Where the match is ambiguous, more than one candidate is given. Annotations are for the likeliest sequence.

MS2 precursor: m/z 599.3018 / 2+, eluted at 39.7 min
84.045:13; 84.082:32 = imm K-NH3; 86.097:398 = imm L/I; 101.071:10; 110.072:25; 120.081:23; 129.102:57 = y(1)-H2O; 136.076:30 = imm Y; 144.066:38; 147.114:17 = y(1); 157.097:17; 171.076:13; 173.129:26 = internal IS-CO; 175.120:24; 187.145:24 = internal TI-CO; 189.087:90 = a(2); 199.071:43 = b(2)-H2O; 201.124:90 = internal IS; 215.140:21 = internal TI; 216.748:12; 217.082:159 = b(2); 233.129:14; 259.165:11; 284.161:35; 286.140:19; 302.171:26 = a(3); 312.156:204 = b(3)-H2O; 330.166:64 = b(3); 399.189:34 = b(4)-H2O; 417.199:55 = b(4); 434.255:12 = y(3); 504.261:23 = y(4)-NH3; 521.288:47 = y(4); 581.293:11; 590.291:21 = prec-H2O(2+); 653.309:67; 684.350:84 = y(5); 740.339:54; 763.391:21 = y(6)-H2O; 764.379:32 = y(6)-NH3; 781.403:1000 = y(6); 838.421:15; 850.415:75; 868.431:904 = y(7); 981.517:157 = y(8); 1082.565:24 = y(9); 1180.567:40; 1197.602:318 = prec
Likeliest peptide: DTISPYSRMK (confidence 99%)
Elemental formula: C51H84N14O17S; Theoretical neutral mass: 1196.5860 Da; Precursor mass error: +2.6 ppm; Bonds covered: 8 of 9; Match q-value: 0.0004; Protein match: Sphingolipid delta(4)-desaturase DES1 (DEGS1, O15121); Location: 304-313; Protein's organism: Homo sapiens; Neutral mass: 1196.589 Da; Stretches of unproven order: R8-M9

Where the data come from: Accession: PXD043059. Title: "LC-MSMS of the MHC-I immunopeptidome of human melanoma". Sample: Homo sapiens. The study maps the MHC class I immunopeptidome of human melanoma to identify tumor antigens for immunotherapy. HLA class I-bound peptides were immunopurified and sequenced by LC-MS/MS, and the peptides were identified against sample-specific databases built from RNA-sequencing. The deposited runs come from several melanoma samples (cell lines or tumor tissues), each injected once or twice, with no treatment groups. Conditions of this sample: extract: MHC class I immunoprecipitated peptides. Enzyme: none (no digestion step). Tandem mass spectra were obtained on orbitrap.